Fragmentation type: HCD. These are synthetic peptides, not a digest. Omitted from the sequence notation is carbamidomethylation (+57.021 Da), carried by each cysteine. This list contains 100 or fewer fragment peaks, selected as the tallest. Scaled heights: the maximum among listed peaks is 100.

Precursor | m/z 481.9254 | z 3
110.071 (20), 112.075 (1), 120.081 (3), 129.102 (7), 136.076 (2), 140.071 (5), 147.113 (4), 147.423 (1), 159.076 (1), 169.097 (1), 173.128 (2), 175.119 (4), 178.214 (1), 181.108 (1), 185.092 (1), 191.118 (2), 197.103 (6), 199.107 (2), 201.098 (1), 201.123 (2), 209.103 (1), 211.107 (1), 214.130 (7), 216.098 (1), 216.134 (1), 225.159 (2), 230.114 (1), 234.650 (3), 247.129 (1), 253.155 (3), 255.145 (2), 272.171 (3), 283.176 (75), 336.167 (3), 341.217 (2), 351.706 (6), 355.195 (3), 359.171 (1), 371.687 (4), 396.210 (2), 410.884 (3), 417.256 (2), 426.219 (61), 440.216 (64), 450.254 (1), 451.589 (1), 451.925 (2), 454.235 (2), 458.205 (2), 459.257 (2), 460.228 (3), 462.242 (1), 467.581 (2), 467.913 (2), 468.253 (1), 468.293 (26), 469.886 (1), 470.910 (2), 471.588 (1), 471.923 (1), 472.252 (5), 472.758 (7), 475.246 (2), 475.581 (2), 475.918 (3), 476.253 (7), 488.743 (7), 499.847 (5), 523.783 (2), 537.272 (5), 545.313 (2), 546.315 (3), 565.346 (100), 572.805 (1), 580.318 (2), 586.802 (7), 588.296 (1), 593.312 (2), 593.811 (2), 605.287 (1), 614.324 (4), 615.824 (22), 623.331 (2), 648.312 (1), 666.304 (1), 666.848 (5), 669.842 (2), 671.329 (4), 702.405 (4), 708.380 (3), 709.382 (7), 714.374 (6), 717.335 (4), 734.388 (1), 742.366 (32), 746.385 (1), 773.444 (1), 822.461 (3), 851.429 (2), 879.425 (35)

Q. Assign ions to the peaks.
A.
mz,ion
175.119,y1+
272.171,y2+
468.293,y4+
234.650,y4++
565.346,y5+
283.176,y5++
702.405,y6+
351.706,y6++
773.444,y7+
523.783,y9++
615.824,y11++
410.884,y11+++
214.130,b2+
671.329,b6+
336.167,b6++
742.366,b7+
371.687,b7++
879.425,b8+
440.216,b8++
488.743,b9++
537.272,b10++
586.802,b11++
255.145,y2-NH3+
197.103,b2-NH3+
714.374,a7+
851.429,a8+
475.918,prec-H2O+++
476.253,prec-NH3+++
173.128,int. SL-CO
181.108,int. AH-CO
185.092,int. PS
201.123,int. SL
209.103,int. AH
458.205,int. PSLC
666.304,int. PSLCAH
110.071,imm. H

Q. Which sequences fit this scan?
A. GRPSLCAHPPVPR, confident